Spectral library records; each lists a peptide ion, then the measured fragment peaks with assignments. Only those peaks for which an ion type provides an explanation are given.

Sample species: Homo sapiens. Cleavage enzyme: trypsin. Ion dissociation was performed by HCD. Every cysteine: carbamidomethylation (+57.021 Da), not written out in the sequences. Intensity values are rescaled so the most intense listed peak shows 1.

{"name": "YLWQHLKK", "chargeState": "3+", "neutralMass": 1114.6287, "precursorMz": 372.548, "peak_mz": [136.075, 249.158, 129.102, 159.091, 420.245, 476.788, 130.086, 525.347, 147.112, 110.071, 251.148, 411.734, 653.406, 275.207, 636.377, 452.200, 839.479, 277.154, 388.289, 101.071, 565.285, 379.244, 315.143, 223.153, 266.123, 257.195, 242.186, 318.695], "height": [1.00, 0.22, 0.22, 0.17, 0.16, 0.11, 0.09, 0.09, 0.09, 0.09, 0.08, 0.08, 0.08, 0.06, 0.05, 0.05, 0.05, 0.03, 0.03, 0.03, 0.03, 0.02, 0.02, 0.02, 0.02, 0.02, 0.01, 0.01], "ion": ["Imm-Y", "a2", "y1-H2O", "Imm-W", "y6 2+", "y7 2+", "y1-NH3", "y4", "y1", "Imm-H", "HL internal", "y6-NH3 2+", "y5", "y2", "y5-NH3", "WQH internal", "y6", "b2", "y3", "Imm-Q", "LWQH internal", "HLK internal", "WQ internal", "HL-CO internal", "QH internal", "y2-H2O", "LK internal", "y5-NH3 2+"]}
Match probability: 99%

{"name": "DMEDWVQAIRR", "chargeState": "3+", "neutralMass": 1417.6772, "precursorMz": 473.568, "peak_mz": [586.812, 219.080, 464.778, 522.290, 175.119, 577.807, 159.092, 371.737, 247.074, 626.376, 322.202, 302.113, 652.327, 498.314, 725.445, 643.401, 456.265, 229.064, 427.276, 515.341, 313.690, 274.120], "height": [1.00, 0.56, 0.48, 0.41, 0.19, 0.17, 0.12, 0.11, 0.09, 0.08, 0.06, 0.04, 0.04, 0.04, 0.04, 0.03, 0.03, 0.02, 0.02, 0.01, 0.01, 0.01], "ion": ["y9 2+", "a2", "y7 2+", "y8 2+", "y1", "y9-H2O 2+", "Imm-W", "y6 2+", "b2", "y5-NH3", "y5 2+", "DW internal", "y10 2+", "y4-NH3", "y6-NH3", "y5", "y7-NH3 2+", "b2-H2O", "y3-NH3", "y4", "y5-NH3 2+", "DW-CO internal"]}
Match probability: 99%

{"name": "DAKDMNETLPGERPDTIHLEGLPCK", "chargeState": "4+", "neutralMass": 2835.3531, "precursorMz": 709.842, "peak_mz": [129.102, 909.956, 110.071, 404.194, 607.308, 681.336, 663.575, 816.426, 703.341, 663.825, 681.585, 606.973, 477.245, 430.190, 774.369, 706.091, 705.842, 803.059, 942.438, 674.311, 663.328, 705.589, 147.112, 1017.023, 574.298, 159.076, 681.088, 258.089, 561.231, 774.034, 307.142, 905.366, 966.491, 887.356, 835.374, 841.403, 130.086, 755.023, 953.480, 584.310, 705.336, 759.377, 244.092, 933.930, 804.309, 721.360, 444.181], "height": [1.00, 0.87, 0.56, 0.50, 0.34, 0.32, 0.31, 0.29, 0.28, 0.28, 0.27, 0.25, 0.21, 0.19, 0.19, 0.19, 0.18, 0.18, 0.17, 0.16, 0.15, 0.15, 0.15, 0.14, 0.14, 0.14, 0.14, 0.13, 0.13, 0.12, 0.11, 0.11, 0.10, 0.10, 0.10, 0.09, 0.09, 0.09, 0.09, 0.09, 0.08, 0.08, 0.08, 0.08, 0.07, 0.07, 0.07], "ion": ["y1-H2O", "y16 2+", "Imm-H", "y3", "y16 3+ isotope", "y24 4+ isotope", "y23 4+ isotope", "y7", "y6", "y23 4+ 2nd isotope", "y24 4+ 2nd isotope", "y16 3+", "y8 2+", "b4", "b21 3+ isotope", "prec-NH3 4+ 2nd isotope", "prec-NH3 4+ isotope", "y21 3+", "b17 2+", "b18 3+", "y23 4+", "prec-NH3 4+", "y1", "y18 2+", "y5", "a2", "y24 4+", "PC internal", "b5", "b21 3+", "y2", "b8", "y17 2+", "b8-H2O", "b15 2+", "y22 3+", "y1-NH3", "b20 3+", "y8", "y10 2+", "prec-H2O 4+", "y20 3+", "NE internal", "b17-NH3 2+", "b7", "y19 3+", "b8-H2O 2+"]}
Match probability: 99%

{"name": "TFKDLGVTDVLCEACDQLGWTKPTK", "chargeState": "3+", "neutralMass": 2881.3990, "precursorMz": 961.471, "peak_mz": [129.102, 345.211, 221.127, 1140.039, 817.451, 492.243, 120.080, 1253.607, 1139.537, 605.326, 761.419, 1333.652, 574.352, 1061.493, 878.764, 473.303, 1173.619, 1693.764, 977.492, 249.122, 1076.555, 244.127, 953.457, 1196.091, 930.543, 1317.653, 1058.584, 1404.683, 133.043, 760.432, 159.090, 357.211, 1189.651, 147.112, 1533.709, 101.071], "height": [1.00, 0.70, 0.48, 0.44, 0.42, 0.35, 0.29, 0.29, 0.29, 0.25, 0.22, 0.22, 0.21, 0.21, 0.21, 0.17, 0.16, 0.16, 0.16, 0.16, 0.15, 0.15, 0.15, 0.15, 0.15, 0.14, 0.14, 0.14, 0.13, 0.12, 0.12, 0.12, 0.11, 0.11, 0.09, 0.09], "ion": ["y1-H2O", "y3", "a2", "y20 2+ isotope", "y7", "b4", "Imm-F", "y22 2+", "y20 2+", "b5", "b7", "y11", "y5", "y18 2+", "y23 3+", "y4", "y10", "y14", "b9", "b2", "b10", "KD internal", "y16 2+", "y21 2+", "y8", "y23 2+", "y9", "y12", "Imm-C(cam)", "y6", "Imm-W", "KDL internal", "b11", "y1", "y13", "Imm-Q"]}
Match probability: 99%

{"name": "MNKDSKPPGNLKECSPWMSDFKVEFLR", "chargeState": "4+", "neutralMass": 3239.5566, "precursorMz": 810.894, "peak_mz": [663.378, 846.409, 806.888, 807.136, 1140.600, 104.053, 1269.615, 564.311, 469.774, 966.443, 806.644, 938.538, 489.211, 956.464, 704.336, 791.474, 246.089, 918.452, 1271.633, 749.875, 965.942, 777.889, 750.125, 175.118, 120.080, 1269.122, 435.269, 243.144, 806.395, 821.406, 749.621, 1029.981, 918.123, 396.240], "height": [1.00, 0.99, 0.89, 0.80, 0.79, 0.73, 0.56, 0.55, 0.53, 0.50, 0.45, 0.44, 0.44, 0.43, 0.42, 0.41, 0.40, 0.40, 0.39, 0.39, 0.38, 0.38, 0.35, 0.34, 0.30, 0.30, 0.27, 0.24, 0.24, 0.24, 0.24, 0.22, 0.22, 0.22], "ion": ["y5", "y21 3+", "prec-H2O 4+ 2nd isotope", "prec-H2O 4+ 3rd isotope", "y9", "Imm-M", "y21 2+ isotope", "y4", "y7 2+", "y15 2+ isotope", "prec-H2O 4+ isotope", "y7", "b4", "y24 3+", "b6", "y6", "b2", "y23 3+ isotope", "y10", "y25 4+ isotope", "y15 2+", "y12 2+", "y25 4+ 2nd isotope", "y1", "Imm-F", "y21 2+", "y3", "NK internal", "prec-H2O 4+", "y13 2+", "y25 4+", "y16 2+", "y23 3+", "y6 2+"]}
Match probability: 99%